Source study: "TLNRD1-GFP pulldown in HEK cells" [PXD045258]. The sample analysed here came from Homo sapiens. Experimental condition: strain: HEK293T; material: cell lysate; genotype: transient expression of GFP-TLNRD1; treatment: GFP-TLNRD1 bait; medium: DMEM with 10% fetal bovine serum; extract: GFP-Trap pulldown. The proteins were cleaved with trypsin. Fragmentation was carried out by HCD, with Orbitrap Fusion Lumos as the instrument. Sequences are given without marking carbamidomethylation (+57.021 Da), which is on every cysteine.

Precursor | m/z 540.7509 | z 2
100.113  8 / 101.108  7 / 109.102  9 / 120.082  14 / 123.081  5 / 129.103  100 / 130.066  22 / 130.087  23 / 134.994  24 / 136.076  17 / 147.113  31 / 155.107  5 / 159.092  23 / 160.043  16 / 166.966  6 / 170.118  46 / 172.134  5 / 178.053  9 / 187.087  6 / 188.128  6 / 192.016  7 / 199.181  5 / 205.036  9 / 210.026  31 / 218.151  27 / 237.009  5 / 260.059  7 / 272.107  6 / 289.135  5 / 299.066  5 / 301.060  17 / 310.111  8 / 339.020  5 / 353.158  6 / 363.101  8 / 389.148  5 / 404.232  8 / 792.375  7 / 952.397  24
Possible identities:
1) KCDSWWAK (99%)
Modified residues: only the fixed ones
Protein match: DNA-dependent protein kinase catalytic subunit (PRKDC, P78527)
Location: 1628-1635
Taxon: Homo sapiens
Measured neutral mass: 1079.487 Da
Residues the ladder does not order: D3-W5
Identified fragments: y(1) at 147.113; y(2) at 218.151; y(3) at 404.232; y(6) at 792.375; y(7) at 952.397; b(2) at 289.135; y(1)-H2O at 129.103; y(1)-NH3 at 130.087; b(2)-NH3 at 272.107; a(1) at 101.108; int. CDS at 363.101; int. DSW at 389.148; immonium W at 159.092